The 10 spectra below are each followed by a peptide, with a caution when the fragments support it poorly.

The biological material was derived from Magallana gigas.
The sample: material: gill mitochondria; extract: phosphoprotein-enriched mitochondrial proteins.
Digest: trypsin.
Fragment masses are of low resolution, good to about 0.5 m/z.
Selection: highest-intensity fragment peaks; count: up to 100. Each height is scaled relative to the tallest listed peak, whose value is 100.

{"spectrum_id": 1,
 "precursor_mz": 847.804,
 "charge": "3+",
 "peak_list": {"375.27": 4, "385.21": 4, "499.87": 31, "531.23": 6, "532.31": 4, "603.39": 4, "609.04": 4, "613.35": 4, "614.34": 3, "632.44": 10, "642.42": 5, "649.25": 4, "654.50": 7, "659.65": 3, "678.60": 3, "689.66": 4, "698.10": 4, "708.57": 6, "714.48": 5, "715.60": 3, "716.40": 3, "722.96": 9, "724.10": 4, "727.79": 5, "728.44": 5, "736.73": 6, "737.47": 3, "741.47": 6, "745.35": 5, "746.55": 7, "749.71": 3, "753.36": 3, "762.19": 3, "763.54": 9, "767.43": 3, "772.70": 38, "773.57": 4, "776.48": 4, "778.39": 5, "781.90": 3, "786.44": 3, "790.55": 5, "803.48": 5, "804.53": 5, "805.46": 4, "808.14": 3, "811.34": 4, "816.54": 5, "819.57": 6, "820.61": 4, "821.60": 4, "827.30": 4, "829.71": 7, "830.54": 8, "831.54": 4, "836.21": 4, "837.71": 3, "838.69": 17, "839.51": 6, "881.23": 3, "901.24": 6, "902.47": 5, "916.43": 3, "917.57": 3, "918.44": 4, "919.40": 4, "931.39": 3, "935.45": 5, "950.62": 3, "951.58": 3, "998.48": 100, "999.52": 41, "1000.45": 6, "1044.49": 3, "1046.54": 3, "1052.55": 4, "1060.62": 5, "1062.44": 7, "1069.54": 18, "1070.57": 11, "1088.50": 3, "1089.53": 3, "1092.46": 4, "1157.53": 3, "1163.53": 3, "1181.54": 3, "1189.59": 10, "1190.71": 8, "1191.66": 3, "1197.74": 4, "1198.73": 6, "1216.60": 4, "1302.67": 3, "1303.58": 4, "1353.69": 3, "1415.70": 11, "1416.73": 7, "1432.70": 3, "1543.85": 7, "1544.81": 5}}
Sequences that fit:
1. VETGIIKPGMVVTFAPPNITTEVK: almost certain, 99%
Fragment ions: 375.27 is y3, 499.87 is y9²⁺, 613.35 is b6, 741.47 is b7, 763.54 is b15-H2O²⁺, 772.70 is b15²⁺, 786.44 is y7-H2O, 998.48 is y9, 999.52 is y9 iso1, 1052.55 is y10-NH3, 1069.54 is y10, 1070.57 is y10 iso1, 1189.59 is b23-NH3²⁺ or b23-H2O²⁺, 1216.60 is y11, 1543.85 is b15, 1544.81 is b15 iso1

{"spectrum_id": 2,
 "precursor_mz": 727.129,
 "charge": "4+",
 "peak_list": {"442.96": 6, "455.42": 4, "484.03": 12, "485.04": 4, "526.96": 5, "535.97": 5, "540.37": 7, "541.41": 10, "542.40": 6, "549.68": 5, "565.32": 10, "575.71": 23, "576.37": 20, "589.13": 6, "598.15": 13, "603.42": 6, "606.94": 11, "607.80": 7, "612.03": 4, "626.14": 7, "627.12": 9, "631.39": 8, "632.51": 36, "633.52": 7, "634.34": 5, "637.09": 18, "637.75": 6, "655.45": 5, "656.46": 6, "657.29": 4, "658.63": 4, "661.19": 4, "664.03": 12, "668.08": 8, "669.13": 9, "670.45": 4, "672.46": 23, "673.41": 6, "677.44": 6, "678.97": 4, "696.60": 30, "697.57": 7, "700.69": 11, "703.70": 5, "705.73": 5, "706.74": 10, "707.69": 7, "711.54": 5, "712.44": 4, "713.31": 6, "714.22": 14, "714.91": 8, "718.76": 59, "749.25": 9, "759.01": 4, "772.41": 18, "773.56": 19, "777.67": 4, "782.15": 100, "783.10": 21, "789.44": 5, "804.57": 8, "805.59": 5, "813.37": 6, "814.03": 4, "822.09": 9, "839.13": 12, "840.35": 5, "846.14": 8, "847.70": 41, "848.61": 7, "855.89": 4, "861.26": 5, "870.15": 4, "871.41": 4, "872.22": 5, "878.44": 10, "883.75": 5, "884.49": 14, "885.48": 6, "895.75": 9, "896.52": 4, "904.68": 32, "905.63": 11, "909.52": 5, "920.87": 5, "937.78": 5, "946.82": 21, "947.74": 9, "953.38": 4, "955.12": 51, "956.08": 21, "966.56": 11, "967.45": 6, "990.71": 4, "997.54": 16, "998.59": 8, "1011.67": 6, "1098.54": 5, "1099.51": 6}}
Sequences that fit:
1. KELGLNNDITNMNGGAIALGHPLAASGTR: almost certain, 99%
Fragment ions: 484.03 is y10²⁺ or y16³⁺, 541.41 is b5, 606.94 is b11²⁺, 632.51 is y13²⁺, 655.45 is b6, 672.46 is b12²⁺, 696.60 is y15²⁺, 772.41 is y8, 782.15 is y17²⁺, 822.09 is b16²⁺, 847.70 is y18²⁺, 878.44 is b17²⁺, 884.49 is b8, 885.48 is b8 iso1, 904.68 is y19²⁺, 909.52 is y9, 955.12 is y20²⁺, 966.56 is y10, 967.45 is y10 iso1, 997.54 is b9, 998.59 is b9 iso1, 1098.54 is b10

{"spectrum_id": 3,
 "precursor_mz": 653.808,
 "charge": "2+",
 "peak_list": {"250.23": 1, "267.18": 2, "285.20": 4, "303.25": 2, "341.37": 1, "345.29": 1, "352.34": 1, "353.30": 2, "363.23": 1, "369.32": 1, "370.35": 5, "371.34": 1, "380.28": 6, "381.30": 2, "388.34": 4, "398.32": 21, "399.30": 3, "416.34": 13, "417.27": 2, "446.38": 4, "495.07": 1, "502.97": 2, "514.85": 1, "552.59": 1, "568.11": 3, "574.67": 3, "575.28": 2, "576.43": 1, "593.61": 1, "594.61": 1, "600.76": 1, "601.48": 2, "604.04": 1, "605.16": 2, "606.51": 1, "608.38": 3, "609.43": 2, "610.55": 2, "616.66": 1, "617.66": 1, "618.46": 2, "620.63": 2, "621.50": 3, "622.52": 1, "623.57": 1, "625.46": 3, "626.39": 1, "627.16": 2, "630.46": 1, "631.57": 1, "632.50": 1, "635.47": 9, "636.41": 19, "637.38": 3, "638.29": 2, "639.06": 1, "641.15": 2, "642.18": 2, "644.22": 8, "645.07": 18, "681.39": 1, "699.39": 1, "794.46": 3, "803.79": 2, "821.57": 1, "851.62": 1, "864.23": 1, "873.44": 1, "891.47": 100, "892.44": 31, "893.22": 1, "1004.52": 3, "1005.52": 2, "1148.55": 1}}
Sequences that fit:
1. SAGSIPGEGSTSEK: almost certain, 99%
Fragment ions: 285.20 is b4-H2O, 303.25 is b4, 388.34 is a5, 398.32 is b5-H2O, 416.34 is b5, 417.27 is b5 iso1, 502.97 is y10²⁺, 608.38 is y6, 609.43 is y6 iso1, 645.07 is precursor-H2O²⁺, 794.46 is y8, 891.47 is y9, 892.44 is y9 iso1, 1004.52 is y10, 1005.52 is y10 iso1

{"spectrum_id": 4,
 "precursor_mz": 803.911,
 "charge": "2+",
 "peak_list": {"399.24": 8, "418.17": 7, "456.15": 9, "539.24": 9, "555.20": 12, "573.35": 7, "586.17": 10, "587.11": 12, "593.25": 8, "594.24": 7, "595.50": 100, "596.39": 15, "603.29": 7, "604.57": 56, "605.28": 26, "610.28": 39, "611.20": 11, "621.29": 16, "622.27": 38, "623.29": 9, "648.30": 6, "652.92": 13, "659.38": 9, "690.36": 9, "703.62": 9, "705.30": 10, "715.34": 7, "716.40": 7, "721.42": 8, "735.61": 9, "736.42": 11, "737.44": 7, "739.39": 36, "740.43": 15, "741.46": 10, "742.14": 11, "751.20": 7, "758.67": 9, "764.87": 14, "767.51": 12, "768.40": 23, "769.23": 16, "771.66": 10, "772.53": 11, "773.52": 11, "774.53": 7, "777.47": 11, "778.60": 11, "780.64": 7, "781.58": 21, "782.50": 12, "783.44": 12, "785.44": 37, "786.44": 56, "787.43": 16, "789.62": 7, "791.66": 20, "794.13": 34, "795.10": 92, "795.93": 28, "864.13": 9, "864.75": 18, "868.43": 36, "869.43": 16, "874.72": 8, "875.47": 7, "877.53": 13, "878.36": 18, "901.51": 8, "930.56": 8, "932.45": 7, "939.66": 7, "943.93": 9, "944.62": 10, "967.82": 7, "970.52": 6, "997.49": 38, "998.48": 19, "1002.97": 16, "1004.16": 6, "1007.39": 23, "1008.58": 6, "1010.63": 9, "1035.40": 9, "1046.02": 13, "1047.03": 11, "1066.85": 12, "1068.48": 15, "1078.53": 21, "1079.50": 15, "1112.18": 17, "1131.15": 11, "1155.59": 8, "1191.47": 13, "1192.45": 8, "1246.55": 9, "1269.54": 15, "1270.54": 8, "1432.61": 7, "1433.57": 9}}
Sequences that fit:
1. AVVEIAREEASNYR: almost certain, 99%
Fragment ions: 399.24 is b4, 539.24 is y4, 593.25 is y5-NH3, 604.57 is y10²⁺, 610.28 is y5, 611.20 is y5 iso1, 721.42 is b7-H2O, 739.39 is b7 or y6, 768.40 is y13²⁺, 795.10 is precursor-H2O²⁺, 868.43 is y7 or b8, 997.49 is b9, 998.48 is b9 iso1, 1007.39 is y8-NH3, 1008.58 is y8-NH3 iso1, 1068.48 is b10, 1155.59 is b11, 1269.54 is b12, 1270.54 is b12 iso1, 1432.61 is b13

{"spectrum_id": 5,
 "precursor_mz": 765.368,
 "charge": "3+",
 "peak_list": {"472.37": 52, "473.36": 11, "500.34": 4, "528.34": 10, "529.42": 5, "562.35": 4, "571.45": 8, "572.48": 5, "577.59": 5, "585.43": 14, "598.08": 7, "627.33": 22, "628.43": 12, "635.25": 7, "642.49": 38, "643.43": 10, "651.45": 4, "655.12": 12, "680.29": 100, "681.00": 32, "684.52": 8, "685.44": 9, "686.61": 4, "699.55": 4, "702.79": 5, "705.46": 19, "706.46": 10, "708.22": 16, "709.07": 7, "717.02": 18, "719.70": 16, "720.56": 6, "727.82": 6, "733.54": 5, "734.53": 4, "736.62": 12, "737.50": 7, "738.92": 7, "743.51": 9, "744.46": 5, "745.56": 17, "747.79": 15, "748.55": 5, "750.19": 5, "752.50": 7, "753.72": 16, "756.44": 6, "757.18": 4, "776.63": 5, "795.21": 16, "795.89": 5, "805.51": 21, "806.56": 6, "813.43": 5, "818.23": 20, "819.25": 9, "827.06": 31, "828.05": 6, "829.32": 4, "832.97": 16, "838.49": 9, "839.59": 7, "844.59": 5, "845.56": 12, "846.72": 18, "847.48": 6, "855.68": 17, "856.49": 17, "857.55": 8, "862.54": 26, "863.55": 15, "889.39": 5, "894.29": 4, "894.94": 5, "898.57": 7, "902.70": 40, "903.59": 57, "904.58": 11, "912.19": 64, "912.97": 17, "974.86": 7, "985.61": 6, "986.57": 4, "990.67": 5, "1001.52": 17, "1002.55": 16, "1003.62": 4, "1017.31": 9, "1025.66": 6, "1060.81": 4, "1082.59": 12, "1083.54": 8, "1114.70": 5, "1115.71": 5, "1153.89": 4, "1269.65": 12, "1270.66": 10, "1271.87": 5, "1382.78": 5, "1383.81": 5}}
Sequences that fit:
1. FAHDNGPASLMAGYGYGLPLSR: highly likely, 90%
Fragment ions: 472.37 is y4, 473.36 is y4 iso1, 571.45 is b11²⁺, 585.43 is y5, 642.49 is y6, 643.43 is y6 iso1, 699.55 is y13²⁺, 717.02 is b14²⁺, 736.62 is b15-H2O²⁺, 745.56 is b15²⁺, 805.51 is y7, 806.56 is y7 iso1, 827.06 is b16²⁺ or y16²⁺, 844.59 is y8-H2O, 845.56 is y8-NH3, 855.68 is y17²⁺ or b17²⁺, 862.54 is y8, 863.55 is y8 iso1, 912.19 is b18²⁺, 1017.31 is b20²⁺, 1025.66 is y9, 1082.59 is y10, 1083.54 is y10 iso1, 1269.65 is b13, 1270.66 is b13 iso1

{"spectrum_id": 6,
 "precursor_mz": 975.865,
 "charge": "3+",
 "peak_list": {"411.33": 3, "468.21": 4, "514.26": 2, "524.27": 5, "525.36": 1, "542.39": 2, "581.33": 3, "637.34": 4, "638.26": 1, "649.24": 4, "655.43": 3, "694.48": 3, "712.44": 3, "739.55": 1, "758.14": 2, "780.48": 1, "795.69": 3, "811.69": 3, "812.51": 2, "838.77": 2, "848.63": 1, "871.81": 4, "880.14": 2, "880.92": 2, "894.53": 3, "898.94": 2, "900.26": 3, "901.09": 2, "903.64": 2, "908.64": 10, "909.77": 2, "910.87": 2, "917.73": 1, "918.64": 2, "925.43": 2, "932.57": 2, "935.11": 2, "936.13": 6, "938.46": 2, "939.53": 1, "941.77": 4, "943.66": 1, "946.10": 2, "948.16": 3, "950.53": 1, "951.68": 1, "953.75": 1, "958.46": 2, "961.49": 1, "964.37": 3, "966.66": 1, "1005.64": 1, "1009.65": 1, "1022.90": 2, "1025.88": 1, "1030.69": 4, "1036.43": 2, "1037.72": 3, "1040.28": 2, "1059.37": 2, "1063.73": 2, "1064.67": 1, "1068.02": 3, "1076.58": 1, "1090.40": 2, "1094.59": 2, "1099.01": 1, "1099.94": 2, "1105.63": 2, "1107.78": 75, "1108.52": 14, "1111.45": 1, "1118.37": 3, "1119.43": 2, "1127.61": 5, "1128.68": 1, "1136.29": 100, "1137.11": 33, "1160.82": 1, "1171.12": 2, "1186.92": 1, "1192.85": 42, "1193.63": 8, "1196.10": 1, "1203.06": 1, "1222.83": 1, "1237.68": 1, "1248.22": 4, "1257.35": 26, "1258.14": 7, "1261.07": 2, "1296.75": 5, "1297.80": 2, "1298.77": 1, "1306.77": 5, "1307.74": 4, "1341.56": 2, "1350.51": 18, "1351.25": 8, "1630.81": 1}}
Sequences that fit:
1. LLSVELGPGIMGSIFDGIQRPLEEINK: highly likely, 90%
Fragment ions: 524.27 is b5-H2O, 525.36 is b5-H2O iso1, 637.34 is b6-H2O, 638.26 is b6-H2O iso1, 655.43 is b6, 694.48 is b7-H2O, 712.44 is b7, 880.14 is y15²⁺, 908.64 is y16²⁺, 1030.69 is y18²⁺, 1059.37 is y19²⁺, 1107.78 is y20²⁺, 1108.52 is y9-H2O, 1136.29 is y21²⁺, 1192.85 is y22²⁺, 1257.35 is y23²⁺, 1296.75 is y11, 1297.80 is y11 iso1, 1306.77 is y24²⁺, 1350.51 is y25²⁺

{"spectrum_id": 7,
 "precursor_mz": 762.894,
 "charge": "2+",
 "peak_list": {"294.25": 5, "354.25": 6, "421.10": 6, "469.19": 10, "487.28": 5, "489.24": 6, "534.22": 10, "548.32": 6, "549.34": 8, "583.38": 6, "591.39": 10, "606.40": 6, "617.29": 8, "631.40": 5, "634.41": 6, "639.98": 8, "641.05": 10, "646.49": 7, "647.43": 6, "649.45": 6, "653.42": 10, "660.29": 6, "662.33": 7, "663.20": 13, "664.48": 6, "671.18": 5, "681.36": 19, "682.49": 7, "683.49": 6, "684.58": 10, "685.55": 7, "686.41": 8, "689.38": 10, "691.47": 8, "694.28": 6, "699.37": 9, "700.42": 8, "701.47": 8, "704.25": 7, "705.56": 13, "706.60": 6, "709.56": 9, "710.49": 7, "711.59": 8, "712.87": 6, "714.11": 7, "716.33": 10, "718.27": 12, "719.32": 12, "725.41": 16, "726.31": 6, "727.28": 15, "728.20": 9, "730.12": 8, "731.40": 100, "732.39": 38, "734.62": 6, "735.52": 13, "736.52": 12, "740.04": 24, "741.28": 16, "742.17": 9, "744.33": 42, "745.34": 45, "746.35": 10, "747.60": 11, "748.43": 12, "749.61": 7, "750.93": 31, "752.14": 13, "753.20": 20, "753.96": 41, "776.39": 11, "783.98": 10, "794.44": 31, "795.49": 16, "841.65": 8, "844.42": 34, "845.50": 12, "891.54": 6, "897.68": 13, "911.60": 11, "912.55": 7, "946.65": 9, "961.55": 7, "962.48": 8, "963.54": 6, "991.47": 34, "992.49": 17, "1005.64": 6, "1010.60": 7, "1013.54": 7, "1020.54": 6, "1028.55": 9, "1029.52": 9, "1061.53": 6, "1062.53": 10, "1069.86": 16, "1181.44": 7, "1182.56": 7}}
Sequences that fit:
1. LDSFAFLPFSAGPR: almost certain, 99%
Fragment ions: 487.28 is y5, 534.22 is b5, 617.29 is y6-NH3, 634.41 is y6, 653.42 is a6, 681.36 is b6, 682.49 is b6 iso1, 731.40 is y7, 732.39 is y7 iso1, 753.96 is precursor-H2O²⁺, 776.39 is b7-H2O, 794.44 is b7, 795.49 is b7 iso1, 844.42 is y8, 845.50 is y8 iso1, 891.54 is b8, 991.47 is y9, 992.49 is y9 iso1, 1010.60 is a9, 1020.54 is b9-H2O, 1062.53 is y10

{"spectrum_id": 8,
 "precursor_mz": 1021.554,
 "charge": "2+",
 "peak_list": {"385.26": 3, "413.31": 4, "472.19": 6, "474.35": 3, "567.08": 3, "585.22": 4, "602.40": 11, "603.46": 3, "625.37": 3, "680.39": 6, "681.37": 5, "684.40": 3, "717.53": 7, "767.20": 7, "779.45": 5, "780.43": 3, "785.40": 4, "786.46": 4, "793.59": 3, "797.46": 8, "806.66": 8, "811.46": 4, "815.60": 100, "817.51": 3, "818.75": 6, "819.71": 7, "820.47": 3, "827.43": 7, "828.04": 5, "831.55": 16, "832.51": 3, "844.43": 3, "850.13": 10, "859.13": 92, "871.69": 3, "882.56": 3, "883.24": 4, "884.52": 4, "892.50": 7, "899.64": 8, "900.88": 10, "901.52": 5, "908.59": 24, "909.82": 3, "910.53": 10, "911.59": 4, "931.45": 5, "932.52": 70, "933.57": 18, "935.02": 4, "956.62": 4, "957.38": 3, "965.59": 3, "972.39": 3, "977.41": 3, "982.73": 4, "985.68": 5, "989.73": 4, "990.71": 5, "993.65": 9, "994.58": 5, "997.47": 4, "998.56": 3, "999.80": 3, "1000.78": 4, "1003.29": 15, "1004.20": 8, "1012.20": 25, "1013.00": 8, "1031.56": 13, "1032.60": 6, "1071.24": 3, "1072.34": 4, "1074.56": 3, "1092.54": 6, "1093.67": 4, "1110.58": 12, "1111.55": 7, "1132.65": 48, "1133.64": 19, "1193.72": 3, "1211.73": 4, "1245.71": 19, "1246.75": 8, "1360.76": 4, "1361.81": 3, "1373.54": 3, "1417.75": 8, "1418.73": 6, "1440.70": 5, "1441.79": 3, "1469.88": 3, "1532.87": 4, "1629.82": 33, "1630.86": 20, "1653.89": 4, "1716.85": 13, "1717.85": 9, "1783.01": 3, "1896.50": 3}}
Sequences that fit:
1. LLVSPDGDITVTNDGATILK: almost certain, 99%
Fragment ions: 385.26 is a4, 413.31 is b4, 474.35 is y4, 602.40 is y6, 603.46 is y6 iso1, 625.37 is b6, 717.53 is y7, 779.45 is b8-H2O, 797.46 is b8, 806.66 is y16-H2O²⁺, 815.60 is y16²⁺, 831.55 is y8, 832.51 is y8 iso1, 850.13 is y17-H2O²⁺, 859.13 is y17²⁺, 882.56 is a9, 892.50 is b9-H2O, 899.64 is y18-H2O²⁺, 908.59 is y18²⁺, 910.53 is b9, 911.59 is b9 iso1, 932.52 is y9, 933.57 is y9 iso1, 993.65 is b10-H2O, 994.58 is b10-H2O iso1, 1031.56 is y10, 1032.60 is y10 iso1, 1092.54 is b11-H2O, 1093.67 is b11-H2O iso1, 1110.58 is b11, 1111.55 is b11 iso1, 1132.65 is y11, 1133.64 is y11 iso1, 1193.72 is b12-H2O, 1211.73 is b12, 1245.71 is y12, 1246.75 is y12 iso1, 1360.76 is y13, 1361.81 is y13 iso1, 1417.75 is y14, 1418.73 is y14 iso1, 1440.70 is b14, 1441.79 is b14 iso1, 1532.87 is y15, 1629.82 is y16, 1630.86 is y16 iso1, 1716.85 is y17, 1717.85 is y17 iso1, 1783.01 is b18

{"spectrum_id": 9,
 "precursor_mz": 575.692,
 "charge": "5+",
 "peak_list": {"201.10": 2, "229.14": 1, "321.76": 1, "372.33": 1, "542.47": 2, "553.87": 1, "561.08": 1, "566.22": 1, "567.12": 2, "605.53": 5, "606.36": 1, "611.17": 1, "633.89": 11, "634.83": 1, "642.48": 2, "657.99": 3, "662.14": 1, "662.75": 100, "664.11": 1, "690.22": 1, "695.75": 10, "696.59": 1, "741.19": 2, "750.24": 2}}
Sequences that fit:
1. DLDLDMNKVNIHGGAVSIGHPIGMSGAR: about even, 60%
Fragment ions: 201.10 is a2

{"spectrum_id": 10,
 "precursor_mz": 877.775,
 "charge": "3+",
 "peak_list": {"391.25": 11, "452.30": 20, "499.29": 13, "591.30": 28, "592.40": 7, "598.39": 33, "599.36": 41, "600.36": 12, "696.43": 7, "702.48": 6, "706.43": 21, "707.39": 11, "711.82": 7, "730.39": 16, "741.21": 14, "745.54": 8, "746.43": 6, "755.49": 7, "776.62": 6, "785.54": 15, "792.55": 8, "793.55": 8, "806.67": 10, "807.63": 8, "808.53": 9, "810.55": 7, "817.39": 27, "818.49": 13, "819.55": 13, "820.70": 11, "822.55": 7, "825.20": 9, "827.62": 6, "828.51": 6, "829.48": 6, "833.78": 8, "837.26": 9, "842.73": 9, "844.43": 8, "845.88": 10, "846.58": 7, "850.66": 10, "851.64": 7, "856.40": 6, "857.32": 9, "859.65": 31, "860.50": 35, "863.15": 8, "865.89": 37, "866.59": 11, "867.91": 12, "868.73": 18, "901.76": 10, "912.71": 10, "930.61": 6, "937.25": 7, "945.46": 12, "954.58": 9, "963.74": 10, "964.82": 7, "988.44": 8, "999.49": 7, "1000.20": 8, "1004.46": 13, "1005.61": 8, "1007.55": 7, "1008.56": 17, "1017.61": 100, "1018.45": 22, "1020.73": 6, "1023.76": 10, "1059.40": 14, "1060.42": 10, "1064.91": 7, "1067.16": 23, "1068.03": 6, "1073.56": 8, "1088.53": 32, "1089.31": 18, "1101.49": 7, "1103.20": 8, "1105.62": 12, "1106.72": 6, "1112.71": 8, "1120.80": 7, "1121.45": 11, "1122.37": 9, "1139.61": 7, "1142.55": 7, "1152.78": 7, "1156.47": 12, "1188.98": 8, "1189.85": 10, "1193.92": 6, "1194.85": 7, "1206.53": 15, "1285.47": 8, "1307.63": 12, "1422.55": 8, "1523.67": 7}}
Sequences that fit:
1. VDKGVVPLAGTDGESTTQGLDSLSER: almost certain, 99%
Fragment ions: 391.25 is y3, 499.29 is b5, 591.30 is y5, 592.40 is y5 iso1, 598.39 is b6, 706.43 is y6, 707.39 is y6 iso1, 711.82 is y13²⁺, 806.67 is y24³⁺, 808.53 is b8, 867.91 is y17-H2O²⁺, 912.71 is y18²⁺, 954.58 is b20-H2O²⁺, 963.74 is b20²⁺, 1004.46 is y9, 1005.61 is y9 iso1, 1008.56 is y20-H2O²⁺, 1017.61 is y20²⁺, 1067.16 is y21²⁺, 1088.53 is y10-NH3, 1105.62 is y10, 1106.72 is y10 iso1, 1152.78 is b12, 1206.53 is y11, 1422.55 is y13